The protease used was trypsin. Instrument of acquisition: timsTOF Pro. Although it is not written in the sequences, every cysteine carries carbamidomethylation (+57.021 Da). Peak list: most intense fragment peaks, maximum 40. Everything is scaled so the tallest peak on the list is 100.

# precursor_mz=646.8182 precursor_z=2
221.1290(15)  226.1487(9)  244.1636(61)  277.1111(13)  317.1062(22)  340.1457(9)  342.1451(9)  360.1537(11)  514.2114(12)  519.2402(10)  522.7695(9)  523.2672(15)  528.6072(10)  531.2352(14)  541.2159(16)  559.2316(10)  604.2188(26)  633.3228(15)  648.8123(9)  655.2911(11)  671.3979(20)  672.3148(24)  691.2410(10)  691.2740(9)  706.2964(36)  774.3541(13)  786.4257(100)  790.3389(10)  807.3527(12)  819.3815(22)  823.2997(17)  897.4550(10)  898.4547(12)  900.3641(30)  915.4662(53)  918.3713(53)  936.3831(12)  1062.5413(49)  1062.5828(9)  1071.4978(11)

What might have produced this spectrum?
ETFEDSNLIPK - very strong, 99%

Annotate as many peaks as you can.
244.1636: y2 | 317.1062: internal DSN | 360.1537: b3-H2O | 522.7695: y9-H2O++ | 604.2188: b5-H2O | 671.3979: y6 | 786.4257: y7 | 823.2997: b7 | 897.4550: y8-H2O | 915.4662: y8 | 918.3713: b8-H2O | 936.3831: b8 | 1062.5413: y9

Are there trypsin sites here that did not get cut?
No missed cleavages.

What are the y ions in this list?
y2, y6, y7, y8 and y9.

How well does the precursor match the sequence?
Theoretical m/z = 646.8221, thus error = -6.0 ppm.